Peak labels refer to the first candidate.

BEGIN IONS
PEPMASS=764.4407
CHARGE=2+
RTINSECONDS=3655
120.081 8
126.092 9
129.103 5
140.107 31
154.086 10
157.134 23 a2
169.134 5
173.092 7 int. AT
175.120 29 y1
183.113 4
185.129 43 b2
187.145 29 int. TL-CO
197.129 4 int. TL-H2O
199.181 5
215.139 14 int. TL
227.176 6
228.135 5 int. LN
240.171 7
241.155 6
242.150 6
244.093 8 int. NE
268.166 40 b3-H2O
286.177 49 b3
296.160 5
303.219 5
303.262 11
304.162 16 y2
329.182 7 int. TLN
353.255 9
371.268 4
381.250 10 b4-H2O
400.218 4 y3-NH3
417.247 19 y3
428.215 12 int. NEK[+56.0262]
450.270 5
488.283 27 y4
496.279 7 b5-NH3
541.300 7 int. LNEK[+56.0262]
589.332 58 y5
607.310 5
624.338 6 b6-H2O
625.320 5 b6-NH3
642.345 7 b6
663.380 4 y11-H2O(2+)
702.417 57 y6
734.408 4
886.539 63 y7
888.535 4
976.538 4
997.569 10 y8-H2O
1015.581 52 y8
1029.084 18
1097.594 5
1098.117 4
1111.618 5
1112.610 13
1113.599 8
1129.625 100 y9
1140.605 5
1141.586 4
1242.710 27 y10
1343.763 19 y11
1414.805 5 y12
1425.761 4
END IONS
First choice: LATLNEK[+56.0262]LTALER, good
Mass error: +0.0 ppm
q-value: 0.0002
Source protein: Protein BRICK1 (BRK1, Q8WUW1)
Location: 47-59

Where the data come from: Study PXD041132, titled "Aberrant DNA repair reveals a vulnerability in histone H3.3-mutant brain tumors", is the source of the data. Biological source: Homo sapiens. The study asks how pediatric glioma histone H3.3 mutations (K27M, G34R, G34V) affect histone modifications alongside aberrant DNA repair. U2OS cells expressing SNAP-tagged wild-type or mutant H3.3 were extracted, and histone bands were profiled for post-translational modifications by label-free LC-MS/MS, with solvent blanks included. Recorded for this sample: run type: blank. The protease here was trypsin. Instrument used: Q Exactive HF. Fragmentation used: HCD.